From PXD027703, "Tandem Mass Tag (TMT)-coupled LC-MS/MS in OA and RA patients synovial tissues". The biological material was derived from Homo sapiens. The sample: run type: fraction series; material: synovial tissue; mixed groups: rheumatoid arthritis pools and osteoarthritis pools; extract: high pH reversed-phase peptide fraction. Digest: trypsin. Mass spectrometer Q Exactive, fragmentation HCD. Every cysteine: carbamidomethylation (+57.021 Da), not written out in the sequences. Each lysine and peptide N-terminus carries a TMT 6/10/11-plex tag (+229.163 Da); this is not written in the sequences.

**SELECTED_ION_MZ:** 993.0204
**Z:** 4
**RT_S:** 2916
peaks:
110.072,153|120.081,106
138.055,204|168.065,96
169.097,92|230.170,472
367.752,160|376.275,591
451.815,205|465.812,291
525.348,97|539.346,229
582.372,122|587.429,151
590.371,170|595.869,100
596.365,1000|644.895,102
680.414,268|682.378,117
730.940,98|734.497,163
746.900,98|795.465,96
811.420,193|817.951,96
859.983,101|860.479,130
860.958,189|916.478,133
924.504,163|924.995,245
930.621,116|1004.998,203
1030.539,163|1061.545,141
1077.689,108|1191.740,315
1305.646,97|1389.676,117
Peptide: KFPVFNPATEEELCQVEEGDKEDVDK - 99%
Modified residues: only the fixed ones
Elemental formula: C164[13C]16H282N36[15N]4O57S
Calculated mass: 3968.0536 Da
Mass error: -0.3 ppm
Backbone bonds with an ion: 20 of 25
Taxon: Homo sapiens
Precursor neutral mass: 3968.052 Da
Order not shown by the fragments: P3-V4, G19-D20, K21-D23, V24-D25
Fragment matches:
376.28 → y1
590.37 → y3
682.38 → y8^2
746.90 → y9^2
811.42 → y10^2
860.96 → y11^2
925.00 → y12^2
1005.00 → y13^2
1061.55 → y14^2
1305.65 → y18^2
587.43 → b1
734.50 → b2
367.75 → b2^2
930.62 → b4
465.81 → b4^2
1077.69 → b5
539.35 → b5^2
1191.74 → b6
596.37 → b6^2
644.90 → b7^2
680.41 → b8^2
730.94 → b9^2
795.47 → b10^2
859.98 → b11^2
924.50 → b12^2
1389.68 → b20^2
916.48 → y12-NH3^2
169.10 → int PA
120.08 → imm(F)
230.17 → tag ion
860.48 → b11^2 13C